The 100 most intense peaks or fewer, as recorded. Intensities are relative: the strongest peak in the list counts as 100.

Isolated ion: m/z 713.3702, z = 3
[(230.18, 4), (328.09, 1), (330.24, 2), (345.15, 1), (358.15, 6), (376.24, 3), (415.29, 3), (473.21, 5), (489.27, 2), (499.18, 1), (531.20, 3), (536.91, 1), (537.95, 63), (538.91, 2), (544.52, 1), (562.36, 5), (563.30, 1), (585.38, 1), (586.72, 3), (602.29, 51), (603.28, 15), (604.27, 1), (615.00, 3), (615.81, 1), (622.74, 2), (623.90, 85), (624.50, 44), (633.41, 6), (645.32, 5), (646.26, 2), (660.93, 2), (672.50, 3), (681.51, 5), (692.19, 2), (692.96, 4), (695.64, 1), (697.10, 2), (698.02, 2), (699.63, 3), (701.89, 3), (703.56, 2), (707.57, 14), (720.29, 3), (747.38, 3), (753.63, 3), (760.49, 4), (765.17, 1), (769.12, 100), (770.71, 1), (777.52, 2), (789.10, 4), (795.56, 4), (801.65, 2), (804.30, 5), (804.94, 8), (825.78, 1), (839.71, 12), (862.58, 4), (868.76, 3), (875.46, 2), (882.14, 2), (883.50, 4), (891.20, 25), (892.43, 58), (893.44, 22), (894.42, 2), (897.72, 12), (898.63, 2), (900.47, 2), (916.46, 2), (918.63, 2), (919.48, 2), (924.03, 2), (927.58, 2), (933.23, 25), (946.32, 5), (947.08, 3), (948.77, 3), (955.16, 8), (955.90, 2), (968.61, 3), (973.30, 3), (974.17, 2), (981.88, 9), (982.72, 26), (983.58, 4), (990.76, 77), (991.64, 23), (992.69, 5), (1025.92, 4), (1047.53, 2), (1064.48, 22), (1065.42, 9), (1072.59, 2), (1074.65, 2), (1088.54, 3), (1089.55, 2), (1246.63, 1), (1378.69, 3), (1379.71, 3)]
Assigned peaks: b1 at 358.15, b2 at 415.29, y4 at 531.20, y7++ at 537.95, b3 at 562.36, b3 isotope at 563.30, y5 at 602.29, y5 isotope at 603.28, y9++ at 623.90, b4 at 633.41, y10++ at 681.51, precursor-H2O+++ at 707.57, b5 at 720.29, b11++ at 769.12, y13++ at 789.10, y14++ at 862.58, y15++ at 891.20, b7 at 892.43, b7 isotope at 893.44, b13++ at 897.72, b14++ at 933.23, b15++ at 982.72, b9 at 1064.48, b9 isotope at 1065.42, y9 at 1246.63
Peptide: [TMT6plex]-QGFASGDGDK[TMT6plex]DAWAVR (prob. 0.99)
Modifications: a TMT 6/10/11-plex tag on the N-terminus and a TMT 6/10/11-plex tag on K10
Mass error: -3.3 ppm
Matched intensity: 62%
Cleavages seen: 13 of 15
Protein match: Aspartate aminotransferase, mitochondrial (Got2, P00507)
Protein positions: 247-262
Taxon: Rattus norvegicus
Cleavage: one end was not made by the enzyme

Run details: Taxon: Rattus norvegicus. Experimental condition: strain: Han Wistar (RjHan:WI); time: 12 weeks on diet; diet: CDAA and CSAA animals mixed in one TMT plex. Proteins were cut into peptides with trypsin. Measured on Orbitrap Fusion Lumos (CID). Low-resolution MS/MS; allow 0.5 m/z on fragment masses.